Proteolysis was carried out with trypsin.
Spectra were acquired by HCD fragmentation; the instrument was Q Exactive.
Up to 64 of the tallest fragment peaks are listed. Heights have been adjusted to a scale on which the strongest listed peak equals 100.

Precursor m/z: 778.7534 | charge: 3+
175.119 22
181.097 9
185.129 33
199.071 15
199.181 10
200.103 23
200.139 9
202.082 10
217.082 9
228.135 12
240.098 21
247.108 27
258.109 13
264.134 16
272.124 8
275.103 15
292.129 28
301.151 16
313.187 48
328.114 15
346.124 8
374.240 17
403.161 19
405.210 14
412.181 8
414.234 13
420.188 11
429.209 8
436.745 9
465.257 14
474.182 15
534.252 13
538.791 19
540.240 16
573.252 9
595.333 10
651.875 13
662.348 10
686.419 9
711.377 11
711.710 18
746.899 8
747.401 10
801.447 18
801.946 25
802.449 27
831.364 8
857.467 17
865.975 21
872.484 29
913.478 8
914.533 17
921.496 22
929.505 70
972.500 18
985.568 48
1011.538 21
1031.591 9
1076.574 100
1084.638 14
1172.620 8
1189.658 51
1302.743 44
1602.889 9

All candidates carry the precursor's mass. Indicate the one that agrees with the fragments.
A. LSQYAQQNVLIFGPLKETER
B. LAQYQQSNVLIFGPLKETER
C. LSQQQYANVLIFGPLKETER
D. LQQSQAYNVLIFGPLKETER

B (LAQYQQSNVLIFGPLKETER).

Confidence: 0.99
Annotation:
175.119,y1
185.129,b2
200.103,int. AQ
202.082,int. SN
264.134,int. QY-28
292.129,int. QY
301.151,int. SNV
313.187,b3
405.210,y3
414.234,int. SNVL
420.188,int. QYQ
429.209,int. QSNV
436.745,y7^2
465.257,y8^2
534.252,y4
538.791,y9^2
595.333,y10^2
651.875,y11^2
662.348,y5
801.946,y14^2
802.449,y14^2 isotope
857.467,y15-17^2
865.975,y15^2
872.484,y7
921.496,y16-17^2
929.505,y8
1011.538,y17^2
1076.574,y9
1189.658,y10
1302.743,y11
1602.889,y14